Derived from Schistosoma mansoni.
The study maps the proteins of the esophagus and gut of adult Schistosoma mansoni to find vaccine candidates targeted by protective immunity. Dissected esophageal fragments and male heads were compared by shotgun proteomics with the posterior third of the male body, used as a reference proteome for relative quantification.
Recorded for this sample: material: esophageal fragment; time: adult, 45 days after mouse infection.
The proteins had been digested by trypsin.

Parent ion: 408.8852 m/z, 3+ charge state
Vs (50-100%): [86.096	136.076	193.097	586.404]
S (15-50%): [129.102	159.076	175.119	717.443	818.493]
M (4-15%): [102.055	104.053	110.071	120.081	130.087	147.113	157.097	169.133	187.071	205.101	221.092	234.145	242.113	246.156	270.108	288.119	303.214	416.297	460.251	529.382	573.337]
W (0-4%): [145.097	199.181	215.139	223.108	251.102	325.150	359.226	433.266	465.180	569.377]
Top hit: GYDATMGIIKR
Estimated confidence: confident
Next best: nothing close
PTMs: none | Elemental formula: C53H89N15O16S | Monoisotopic mass: 1223.6332 Da | Mass error: +0.4 ppm | Explained intensity: 79% | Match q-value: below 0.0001 | Neutral mass: 1223.634 Da | Residues the ladder does not order: G1-Y2, D3-A4
Ion assignments: 136.076 immonium Y; 193.097 a2; 586.404 y5; 86.096 immonium L/I; 717.443 y6; 175.119 y1; 818.493 y7; 159.076 int(DA-28); 187.071 int(DA); 416.297 y3; 104.053 immonium M; 288.119 int(DAT); 221.092 b2; 270.108 int(DAT-18); 529.382 y4; 303.214 y2; 569.377 y5-17; 359.226 y6^2